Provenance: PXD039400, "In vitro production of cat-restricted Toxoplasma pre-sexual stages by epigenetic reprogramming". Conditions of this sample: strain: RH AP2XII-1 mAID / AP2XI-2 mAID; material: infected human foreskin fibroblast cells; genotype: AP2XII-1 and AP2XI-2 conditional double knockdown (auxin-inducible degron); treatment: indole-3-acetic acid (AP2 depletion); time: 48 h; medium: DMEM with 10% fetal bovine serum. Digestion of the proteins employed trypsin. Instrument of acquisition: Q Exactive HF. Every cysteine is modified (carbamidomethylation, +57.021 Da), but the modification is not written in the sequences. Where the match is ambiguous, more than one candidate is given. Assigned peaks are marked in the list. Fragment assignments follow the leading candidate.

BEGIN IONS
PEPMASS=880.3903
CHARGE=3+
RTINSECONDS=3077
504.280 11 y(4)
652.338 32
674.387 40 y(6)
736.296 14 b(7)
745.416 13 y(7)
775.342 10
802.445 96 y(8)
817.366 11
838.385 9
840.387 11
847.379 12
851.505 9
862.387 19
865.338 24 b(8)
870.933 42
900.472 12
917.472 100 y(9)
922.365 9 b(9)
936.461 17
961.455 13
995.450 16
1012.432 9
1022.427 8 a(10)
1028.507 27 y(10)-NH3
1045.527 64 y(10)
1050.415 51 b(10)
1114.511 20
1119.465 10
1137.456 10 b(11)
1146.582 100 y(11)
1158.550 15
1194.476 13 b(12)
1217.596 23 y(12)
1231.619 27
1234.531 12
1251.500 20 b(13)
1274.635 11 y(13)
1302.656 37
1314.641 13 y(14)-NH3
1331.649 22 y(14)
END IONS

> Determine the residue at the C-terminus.
Arginine, symbol R.

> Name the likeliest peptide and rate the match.
DAHPGEEEGQSGGGGGATQDGAGLETVR
Confidence in the match: very high, 99%
Runners-up: none